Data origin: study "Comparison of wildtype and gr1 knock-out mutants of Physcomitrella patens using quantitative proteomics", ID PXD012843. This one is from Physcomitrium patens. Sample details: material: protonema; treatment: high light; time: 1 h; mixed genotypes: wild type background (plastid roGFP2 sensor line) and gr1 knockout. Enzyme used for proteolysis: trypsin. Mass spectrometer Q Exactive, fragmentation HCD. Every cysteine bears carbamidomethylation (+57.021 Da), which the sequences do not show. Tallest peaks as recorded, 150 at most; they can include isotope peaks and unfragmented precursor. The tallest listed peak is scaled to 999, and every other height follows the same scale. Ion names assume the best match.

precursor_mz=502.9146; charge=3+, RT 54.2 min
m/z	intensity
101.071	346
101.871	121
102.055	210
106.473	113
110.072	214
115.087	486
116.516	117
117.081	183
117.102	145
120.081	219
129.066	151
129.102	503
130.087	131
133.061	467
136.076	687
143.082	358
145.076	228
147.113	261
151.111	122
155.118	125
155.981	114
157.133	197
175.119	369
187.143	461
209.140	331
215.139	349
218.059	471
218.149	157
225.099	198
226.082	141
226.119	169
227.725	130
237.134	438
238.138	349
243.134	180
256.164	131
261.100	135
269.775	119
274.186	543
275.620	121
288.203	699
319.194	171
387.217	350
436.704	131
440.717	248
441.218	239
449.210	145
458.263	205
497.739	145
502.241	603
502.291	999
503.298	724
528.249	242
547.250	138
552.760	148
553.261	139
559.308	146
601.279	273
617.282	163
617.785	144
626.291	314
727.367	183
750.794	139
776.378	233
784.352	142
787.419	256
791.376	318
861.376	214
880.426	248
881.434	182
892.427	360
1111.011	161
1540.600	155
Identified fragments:
175.119: y1 +R
288.203: y2 +L
880.426: y7
440.717: y7++
497.739: y8++ +N
626.291: y10++ +EQ
143.082: b2 +AA
256.164: b3 +I
552.760: b10++
617.282: y10-H2O++
115.087: a2
101.071: Q immonium
102.055: E immonium
110.072: H immonium
441.218: y7++ isotope
553.261: b10++ isotope
617.785: y10-H2O++ isotope
881.434: y7 isotope
Ranking:
- AAIEQNPQDHDLR | firm
Modifications: none
Error: -0.2 ppm
Intensity explained: 25%
Bonds covered: 7 of 12
Protein match: J domain-containing protein (LOC112278813, A0A2K1L0V2)
Order not fixed by the main ion series: E4-Q5, P7-H10